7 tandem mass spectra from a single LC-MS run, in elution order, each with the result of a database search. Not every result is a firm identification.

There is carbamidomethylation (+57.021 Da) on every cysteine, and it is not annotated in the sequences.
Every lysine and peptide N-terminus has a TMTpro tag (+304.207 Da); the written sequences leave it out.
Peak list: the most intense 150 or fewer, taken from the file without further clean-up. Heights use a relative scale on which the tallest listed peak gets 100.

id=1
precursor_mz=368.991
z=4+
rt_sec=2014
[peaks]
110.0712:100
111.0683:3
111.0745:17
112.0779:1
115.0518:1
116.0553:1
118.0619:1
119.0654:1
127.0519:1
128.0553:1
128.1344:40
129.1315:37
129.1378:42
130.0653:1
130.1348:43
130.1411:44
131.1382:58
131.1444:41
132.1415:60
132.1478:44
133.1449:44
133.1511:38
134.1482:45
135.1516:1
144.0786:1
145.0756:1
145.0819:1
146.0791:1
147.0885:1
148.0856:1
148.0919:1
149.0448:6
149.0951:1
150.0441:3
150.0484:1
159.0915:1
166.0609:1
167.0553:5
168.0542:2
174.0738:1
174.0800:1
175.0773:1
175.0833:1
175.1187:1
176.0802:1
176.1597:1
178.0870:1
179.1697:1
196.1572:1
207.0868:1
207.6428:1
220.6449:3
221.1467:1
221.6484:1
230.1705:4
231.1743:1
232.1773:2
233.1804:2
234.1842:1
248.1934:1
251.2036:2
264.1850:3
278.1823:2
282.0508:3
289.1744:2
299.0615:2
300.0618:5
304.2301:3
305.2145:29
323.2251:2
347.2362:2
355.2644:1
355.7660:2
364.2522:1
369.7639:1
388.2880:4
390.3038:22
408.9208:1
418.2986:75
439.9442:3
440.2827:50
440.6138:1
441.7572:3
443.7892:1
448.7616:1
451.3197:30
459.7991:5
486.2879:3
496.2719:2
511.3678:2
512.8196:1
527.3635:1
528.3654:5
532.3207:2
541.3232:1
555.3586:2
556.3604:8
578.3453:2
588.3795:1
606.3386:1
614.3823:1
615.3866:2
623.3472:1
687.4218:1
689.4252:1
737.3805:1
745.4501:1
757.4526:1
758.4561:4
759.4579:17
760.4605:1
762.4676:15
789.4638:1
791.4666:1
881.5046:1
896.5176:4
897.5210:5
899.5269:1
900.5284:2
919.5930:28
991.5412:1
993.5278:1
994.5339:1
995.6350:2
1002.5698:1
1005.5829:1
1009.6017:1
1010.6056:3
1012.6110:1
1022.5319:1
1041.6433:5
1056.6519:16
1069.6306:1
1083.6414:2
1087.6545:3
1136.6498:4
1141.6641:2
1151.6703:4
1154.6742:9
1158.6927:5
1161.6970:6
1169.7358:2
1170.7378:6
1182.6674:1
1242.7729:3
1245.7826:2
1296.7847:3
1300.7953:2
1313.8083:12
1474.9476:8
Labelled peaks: none made
Candidates: unknown

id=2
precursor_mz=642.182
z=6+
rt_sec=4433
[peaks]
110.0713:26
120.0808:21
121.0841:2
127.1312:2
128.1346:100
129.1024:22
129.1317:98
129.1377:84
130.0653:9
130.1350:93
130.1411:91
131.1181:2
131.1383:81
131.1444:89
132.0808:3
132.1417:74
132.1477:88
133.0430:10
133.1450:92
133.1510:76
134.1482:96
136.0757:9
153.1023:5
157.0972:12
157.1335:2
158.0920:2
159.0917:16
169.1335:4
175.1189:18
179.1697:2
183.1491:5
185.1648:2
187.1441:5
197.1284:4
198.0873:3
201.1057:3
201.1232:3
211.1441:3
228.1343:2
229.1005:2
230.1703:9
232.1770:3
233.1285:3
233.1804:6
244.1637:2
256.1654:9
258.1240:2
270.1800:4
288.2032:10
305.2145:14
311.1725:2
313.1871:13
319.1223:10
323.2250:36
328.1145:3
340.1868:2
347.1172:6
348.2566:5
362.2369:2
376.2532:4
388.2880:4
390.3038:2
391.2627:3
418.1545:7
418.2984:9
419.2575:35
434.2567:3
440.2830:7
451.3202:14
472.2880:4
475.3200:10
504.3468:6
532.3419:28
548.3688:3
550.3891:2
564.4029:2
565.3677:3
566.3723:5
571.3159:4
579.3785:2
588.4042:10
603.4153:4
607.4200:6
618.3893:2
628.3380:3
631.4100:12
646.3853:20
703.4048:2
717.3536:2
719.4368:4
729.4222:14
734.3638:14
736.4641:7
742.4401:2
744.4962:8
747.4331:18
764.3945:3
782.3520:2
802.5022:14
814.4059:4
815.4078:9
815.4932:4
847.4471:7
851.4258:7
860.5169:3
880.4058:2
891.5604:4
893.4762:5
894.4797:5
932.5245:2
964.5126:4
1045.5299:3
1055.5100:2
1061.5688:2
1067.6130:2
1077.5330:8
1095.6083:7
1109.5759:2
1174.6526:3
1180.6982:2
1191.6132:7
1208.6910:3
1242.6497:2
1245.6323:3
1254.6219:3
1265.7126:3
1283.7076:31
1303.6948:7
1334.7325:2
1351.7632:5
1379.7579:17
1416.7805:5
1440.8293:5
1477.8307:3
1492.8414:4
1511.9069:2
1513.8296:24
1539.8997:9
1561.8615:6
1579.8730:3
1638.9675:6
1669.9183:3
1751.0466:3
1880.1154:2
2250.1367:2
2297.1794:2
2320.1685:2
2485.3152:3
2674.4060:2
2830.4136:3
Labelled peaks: none made
Candidates: not identified

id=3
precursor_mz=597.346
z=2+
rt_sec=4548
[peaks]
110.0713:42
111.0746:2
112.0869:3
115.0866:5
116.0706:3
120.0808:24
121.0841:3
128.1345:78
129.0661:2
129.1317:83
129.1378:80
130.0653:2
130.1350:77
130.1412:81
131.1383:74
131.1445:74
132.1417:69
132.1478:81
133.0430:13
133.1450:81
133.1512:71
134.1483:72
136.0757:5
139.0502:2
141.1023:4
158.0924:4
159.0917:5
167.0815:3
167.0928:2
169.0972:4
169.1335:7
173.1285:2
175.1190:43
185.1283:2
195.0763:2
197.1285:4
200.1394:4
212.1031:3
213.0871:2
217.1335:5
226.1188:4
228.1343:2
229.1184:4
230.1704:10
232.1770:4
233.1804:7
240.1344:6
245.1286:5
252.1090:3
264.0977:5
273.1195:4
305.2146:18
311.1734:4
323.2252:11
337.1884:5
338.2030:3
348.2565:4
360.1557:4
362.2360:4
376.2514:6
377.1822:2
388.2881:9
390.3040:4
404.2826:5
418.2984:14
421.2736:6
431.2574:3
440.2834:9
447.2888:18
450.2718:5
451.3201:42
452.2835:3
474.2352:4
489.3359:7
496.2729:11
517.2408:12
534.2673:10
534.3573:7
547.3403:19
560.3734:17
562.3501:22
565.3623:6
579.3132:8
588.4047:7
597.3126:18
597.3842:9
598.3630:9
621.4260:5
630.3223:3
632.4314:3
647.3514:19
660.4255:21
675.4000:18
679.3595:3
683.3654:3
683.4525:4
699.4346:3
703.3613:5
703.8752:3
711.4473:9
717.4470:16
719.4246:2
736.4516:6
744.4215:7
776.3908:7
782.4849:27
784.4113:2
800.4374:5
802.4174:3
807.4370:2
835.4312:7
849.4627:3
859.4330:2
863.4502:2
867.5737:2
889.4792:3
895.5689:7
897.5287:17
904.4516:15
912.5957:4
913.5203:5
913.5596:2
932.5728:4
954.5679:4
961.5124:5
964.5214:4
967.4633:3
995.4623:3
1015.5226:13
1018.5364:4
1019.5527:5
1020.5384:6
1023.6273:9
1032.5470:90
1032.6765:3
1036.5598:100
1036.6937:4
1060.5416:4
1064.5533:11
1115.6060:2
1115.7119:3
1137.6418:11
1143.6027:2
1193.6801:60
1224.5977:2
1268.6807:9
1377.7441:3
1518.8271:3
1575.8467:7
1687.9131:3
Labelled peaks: none made
Candidates: unidentified

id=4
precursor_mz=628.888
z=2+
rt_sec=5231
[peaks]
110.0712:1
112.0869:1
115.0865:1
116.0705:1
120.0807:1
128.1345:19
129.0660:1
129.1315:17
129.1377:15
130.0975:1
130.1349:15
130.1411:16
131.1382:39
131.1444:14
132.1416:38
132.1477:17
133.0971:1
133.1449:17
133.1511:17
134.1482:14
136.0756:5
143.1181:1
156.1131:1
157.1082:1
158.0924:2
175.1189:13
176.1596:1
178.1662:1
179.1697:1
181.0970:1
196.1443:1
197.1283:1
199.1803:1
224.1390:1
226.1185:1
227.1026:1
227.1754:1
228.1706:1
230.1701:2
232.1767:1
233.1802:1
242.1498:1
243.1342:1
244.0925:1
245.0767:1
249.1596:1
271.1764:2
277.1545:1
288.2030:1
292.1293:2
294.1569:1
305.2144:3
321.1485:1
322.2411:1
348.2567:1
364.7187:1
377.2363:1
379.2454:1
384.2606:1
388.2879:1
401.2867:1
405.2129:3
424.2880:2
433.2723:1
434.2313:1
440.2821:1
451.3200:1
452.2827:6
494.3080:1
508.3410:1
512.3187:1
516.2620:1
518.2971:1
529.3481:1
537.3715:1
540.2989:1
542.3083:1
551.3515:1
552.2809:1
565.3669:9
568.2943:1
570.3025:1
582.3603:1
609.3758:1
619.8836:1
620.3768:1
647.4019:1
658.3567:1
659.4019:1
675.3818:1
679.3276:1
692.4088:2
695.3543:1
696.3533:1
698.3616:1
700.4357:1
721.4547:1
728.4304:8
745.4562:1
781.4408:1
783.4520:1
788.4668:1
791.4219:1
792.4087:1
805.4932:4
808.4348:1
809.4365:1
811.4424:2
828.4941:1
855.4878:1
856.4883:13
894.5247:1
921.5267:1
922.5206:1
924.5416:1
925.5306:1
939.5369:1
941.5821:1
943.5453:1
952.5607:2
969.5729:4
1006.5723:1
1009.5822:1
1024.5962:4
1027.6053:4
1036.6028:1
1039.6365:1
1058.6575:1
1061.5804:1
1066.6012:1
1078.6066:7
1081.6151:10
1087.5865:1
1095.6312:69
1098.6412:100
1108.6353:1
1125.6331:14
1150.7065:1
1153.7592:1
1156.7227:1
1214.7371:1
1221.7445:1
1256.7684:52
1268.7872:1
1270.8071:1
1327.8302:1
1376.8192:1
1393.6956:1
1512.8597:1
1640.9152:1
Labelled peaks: Imm-R-NH3 112.09; Imm-F 120.08; reporter 128.13; reporter 129.13; reporter 129.14; reporter 130.13; reporter 130.14; reporter 131.14; reporter 131.14; reporter 132.14; reporter 132.15; reporter 133.14; reporter 133.15; reporter 134.15; Imm-Y 136.08; y1-H2O 157.11; y1-NH3 158.09; y1 175.12; y2-NH3 271.18; y2 288.20; whole tag 305.21; y3-NH3 384.26; y3 401.29; a1 440.28; y4-NH3 512.32; y4 529.35; prec-H2O^2 619.88; prec-NH3^2 620.38; a3 700.44; b3 728.43; a4 828.49; b4 856.49; a5 941.58; b5 969.57; prec 1256.77
Candidates:
1. YLFQILR, probability 0.45

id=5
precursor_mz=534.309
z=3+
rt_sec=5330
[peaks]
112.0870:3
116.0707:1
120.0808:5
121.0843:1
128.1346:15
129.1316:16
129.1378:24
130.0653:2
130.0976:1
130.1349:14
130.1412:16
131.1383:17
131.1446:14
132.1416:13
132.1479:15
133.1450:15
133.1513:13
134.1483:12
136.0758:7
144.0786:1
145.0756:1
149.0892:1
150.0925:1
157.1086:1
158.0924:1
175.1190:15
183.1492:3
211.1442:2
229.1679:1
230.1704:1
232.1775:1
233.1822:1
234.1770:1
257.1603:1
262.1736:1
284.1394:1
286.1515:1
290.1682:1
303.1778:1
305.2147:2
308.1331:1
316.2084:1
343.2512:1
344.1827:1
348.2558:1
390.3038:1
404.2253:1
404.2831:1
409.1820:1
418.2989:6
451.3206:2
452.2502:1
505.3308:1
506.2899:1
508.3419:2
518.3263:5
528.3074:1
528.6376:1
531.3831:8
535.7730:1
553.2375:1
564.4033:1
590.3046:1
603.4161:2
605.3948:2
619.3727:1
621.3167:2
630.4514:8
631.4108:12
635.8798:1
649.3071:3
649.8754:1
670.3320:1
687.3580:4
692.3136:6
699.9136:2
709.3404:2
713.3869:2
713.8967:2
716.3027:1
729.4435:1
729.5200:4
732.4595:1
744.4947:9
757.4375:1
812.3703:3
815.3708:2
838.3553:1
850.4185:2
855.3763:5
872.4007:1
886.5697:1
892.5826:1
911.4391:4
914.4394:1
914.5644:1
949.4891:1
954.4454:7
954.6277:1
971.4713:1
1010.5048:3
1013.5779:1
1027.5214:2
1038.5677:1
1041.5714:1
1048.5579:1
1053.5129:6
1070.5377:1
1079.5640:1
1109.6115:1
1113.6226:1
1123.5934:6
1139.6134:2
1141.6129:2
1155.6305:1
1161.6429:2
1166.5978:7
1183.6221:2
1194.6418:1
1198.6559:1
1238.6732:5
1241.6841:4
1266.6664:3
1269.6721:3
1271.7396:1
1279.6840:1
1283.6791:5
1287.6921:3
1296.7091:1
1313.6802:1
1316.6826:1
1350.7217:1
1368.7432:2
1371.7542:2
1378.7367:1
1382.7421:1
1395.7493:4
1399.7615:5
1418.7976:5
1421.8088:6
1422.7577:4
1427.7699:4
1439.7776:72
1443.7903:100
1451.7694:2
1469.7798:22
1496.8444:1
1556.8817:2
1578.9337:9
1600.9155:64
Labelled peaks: none made
Candidates: unknown

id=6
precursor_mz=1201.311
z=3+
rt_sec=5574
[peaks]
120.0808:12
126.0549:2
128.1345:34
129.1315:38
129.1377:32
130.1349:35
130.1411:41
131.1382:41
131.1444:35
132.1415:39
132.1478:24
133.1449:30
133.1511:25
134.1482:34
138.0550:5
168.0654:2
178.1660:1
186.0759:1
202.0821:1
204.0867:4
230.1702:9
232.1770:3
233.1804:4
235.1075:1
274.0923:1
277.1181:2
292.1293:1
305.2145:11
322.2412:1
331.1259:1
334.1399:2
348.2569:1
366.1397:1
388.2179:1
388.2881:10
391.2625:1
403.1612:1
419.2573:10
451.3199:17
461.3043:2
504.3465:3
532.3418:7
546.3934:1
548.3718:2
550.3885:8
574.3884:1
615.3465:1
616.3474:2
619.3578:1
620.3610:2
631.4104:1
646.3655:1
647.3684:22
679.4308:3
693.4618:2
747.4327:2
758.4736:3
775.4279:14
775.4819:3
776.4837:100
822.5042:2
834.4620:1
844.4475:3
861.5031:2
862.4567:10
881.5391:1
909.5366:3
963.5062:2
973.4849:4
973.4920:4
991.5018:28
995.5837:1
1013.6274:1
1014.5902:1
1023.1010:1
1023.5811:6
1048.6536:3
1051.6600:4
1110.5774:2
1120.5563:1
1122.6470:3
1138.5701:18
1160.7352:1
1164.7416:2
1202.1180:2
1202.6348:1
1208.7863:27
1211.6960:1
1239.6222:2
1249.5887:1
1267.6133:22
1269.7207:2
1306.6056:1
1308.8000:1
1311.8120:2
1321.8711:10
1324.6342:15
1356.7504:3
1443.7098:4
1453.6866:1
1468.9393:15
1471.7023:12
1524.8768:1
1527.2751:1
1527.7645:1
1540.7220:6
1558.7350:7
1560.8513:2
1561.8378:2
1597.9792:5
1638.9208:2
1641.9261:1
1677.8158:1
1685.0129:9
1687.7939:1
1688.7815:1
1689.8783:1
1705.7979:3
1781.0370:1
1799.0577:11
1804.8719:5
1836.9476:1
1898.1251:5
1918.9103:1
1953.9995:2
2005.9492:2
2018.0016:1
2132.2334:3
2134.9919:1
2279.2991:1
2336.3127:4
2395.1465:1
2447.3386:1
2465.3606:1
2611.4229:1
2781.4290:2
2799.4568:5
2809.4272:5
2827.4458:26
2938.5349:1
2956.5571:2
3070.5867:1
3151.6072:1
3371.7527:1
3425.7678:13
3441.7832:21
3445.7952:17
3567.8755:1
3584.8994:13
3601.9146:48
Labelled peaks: none made
Candidates: no peptide assigned

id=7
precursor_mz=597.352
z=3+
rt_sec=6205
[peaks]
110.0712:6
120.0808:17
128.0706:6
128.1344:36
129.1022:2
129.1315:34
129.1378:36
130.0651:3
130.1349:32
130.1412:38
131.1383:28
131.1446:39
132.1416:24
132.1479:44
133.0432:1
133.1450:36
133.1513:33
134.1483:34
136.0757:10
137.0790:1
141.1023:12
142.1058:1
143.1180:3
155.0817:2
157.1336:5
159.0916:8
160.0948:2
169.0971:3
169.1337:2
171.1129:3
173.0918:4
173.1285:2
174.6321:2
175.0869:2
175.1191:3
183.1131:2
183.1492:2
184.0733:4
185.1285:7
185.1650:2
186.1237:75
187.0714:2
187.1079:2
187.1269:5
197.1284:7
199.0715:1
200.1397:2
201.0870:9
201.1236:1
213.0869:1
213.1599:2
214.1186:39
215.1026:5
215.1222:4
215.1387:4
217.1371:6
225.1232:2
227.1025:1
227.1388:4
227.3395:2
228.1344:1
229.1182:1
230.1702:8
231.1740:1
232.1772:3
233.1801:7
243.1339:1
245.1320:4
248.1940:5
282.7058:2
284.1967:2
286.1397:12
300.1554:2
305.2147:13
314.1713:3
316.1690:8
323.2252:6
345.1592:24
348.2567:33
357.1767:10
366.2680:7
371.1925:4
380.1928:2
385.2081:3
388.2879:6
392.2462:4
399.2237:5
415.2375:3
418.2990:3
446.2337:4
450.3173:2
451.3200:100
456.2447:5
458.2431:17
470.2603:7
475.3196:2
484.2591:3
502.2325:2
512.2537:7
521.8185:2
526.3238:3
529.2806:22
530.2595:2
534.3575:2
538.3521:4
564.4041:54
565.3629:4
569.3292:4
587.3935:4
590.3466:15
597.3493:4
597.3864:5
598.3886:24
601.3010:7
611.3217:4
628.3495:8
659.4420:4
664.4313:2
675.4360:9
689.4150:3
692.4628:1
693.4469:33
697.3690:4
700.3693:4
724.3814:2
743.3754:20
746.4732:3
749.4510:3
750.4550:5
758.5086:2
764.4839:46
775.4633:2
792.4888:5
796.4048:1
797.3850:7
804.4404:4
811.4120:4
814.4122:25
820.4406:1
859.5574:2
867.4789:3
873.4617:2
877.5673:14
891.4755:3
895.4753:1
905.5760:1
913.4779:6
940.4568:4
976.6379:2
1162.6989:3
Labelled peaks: none made
Candidates: no reliable match

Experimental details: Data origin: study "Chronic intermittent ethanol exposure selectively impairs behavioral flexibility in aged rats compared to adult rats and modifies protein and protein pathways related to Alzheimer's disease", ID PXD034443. Sample origin: Rattus norvegicus. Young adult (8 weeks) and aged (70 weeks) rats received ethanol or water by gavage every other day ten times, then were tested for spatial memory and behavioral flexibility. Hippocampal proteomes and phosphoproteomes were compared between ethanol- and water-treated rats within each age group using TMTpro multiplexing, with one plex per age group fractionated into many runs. Sample conditions: material: hippocampus; time: aged (70 weeks old at start); tmt mix: ethanol gavage and water gavage rats; fraction: 3. Enzymatic digestion was performed using trypsin. Recorded on Q Exactive HF.